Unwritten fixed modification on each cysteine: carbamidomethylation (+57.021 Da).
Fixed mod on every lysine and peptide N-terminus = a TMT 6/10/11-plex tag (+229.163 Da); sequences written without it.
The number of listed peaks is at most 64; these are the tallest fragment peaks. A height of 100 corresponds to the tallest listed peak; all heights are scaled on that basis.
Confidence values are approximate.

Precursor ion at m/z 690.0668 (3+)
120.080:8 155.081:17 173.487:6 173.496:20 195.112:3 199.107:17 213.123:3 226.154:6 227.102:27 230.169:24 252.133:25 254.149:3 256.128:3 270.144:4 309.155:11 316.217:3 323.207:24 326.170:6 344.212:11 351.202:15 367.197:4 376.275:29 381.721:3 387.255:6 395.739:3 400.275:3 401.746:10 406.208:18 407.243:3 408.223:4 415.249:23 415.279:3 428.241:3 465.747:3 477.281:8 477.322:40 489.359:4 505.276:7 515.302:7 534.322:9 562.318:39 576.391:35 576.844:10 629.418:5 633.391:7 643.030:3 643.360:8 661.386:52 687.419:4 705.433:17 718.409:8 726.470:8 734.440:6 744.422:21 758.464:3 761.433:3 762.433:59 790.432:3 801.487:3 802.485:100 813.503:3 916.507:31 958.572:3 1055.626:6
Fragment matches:
- immonium F, 120.080
- internal PG, 155.081
- internal PP, 195.112
- internal TP, 199.107
- internal PE, 227.102
- cleaved tag, 230.169
- internal PGP, 252.133
- internal PGV, 254.149
- internal TPG, 256.128
- internal GPPG, 309.155
- a1, 316.217
- internal VPE, 326.170
- b1, 344.212
- internal PPGV, 351.202
- y1, 376.275
- a2, 387.255
- y5++, 401.746
- internal PGPPG, 406.208
- b2, 415.249
- y2, 477.322
- internal PGPPGV, 505.276
- a3, 534.322
- b3, 562.318
- y3, 576.391
- y9++, 576.844
- a4, 633.391
- b4, 661.386
- y4-H2O, 687.419
- y4, 705.433
- a5, 734.440
- b5-H2O, 744.422
- b5, 762.433
- y5, 802.485
- b7, 916.507
- y7, 958.572
- y8, 1055.626
Rank 1: NAFVTPGPPGVPEVTK
Est. probability: 99%
Modified residues: only the fixed ones | Molecular formula: C90[13C]8H156N20[15N]2O26 | Monoisotopic mass: 2067.1770 Da | Share of listed intensity explained: 82% | Bonds covered: 13 of 15

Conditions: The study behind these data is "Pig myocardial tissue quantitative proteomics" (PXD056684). Organism: Sus scrofa domesticus. Experimental condition: strain: Large White; material: myocardial tissue. The digest was prepared with trypsin. Tandem mass spectra were obtained on Orbitrap Fusion by means of HCD fragmentation.